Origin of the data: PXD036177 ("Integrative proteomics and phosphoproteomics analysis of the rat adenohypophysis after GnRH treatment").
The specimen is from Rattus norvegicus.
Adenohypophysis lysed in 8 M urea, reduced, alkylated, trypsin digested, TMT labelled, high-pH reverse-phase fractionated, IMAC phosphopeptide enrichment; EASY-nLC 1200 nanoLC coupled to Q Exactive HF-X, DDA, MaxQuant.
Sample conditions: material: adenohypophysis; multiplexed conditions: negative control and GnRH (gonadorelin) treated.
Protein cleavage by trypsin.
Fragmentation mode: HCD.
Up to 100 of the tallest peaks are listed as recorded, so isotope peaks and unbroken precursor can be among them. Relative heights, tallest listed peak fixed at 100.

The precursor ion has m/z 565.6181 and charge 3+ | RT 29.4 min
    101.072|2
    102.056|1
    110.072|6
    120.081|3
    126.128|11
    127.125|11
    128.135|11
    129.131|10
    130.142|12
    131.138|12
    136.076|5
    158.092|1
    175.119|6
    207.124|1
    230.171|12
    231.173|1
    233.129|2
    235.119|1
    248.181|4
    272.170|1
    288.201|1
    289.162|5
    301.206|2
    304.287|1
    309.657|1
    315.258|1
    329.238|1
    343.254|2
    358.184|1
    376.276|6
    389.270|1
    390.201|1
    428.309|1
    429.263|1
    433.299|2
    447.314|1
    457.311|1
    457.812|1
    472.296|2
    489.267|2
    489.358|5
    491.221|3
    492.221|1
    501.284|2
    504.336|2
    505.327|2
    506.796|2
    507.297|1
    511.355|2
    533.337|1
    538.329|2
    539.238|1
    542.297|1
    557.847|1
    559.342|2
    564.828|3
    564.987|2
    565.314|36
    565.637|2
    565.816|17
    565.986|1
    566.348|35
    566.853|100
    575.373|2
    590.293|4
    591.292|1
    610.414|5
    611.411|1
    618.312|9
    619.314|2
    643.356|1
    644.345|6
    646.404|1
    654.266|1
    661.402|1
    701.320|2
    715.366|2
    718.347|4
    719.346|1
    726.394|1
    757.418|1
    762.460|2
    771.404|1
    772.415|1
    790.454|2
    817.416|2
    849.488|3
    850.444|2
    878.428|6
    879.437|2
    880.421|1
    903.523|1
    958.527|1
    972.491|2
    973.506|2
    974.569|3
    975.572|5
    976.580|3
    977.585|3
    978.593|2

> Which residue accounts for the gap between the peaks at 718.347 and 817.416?
The step is 99.069; valine (V) has residue mass 99.068 and matches it.

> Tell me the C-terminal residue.
The residue is arginine (R).

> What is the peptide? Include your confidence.
* [+229.1629]-C[+57.0215]VEPYVQVSDNR, firm

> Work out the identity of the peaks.
230.171 → cleaved tag
130.142 → tag reporter
131.138 → tag reporter
126.128 → tag reporter
128.135 → tag reporter
127.125 → tag reporter
129.131 → tag reporter
618.312 → b3
175.119 → y1
878.428 → b5
136.076 → Y immonium
289.162 → y2
718.347 → y6
590.293 → y5
491.221 → y4
489.267 → b2
619.314 → b3 13C
101.072 → Q immonium
715.366 → b4
701.320 → y6-NH3
879.437 → b5 13C
817.416 → y7
102.056 → E immonium
390.201 → b1
719.346 → y6 13C
231.173 → cleaved tag 13C
591.292 → y5 13C
158.092 → y1-NH3
492.221 → y4 13C

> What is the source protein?
EGF-containing fibulin-like extracellular matrix protein 2 (Efemp2, F7FBE9), residues 315 to 326.

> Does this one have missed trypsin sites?
No site was missed.

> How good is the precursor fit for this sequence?
The error is +1.7 ppm, given a calculated m/z of 565.6172.

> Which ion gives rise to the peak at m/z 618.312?
The ion b3 gives the peak at m/z 618.312; it corresponds to the first 3 residues (CVE), charge 1+.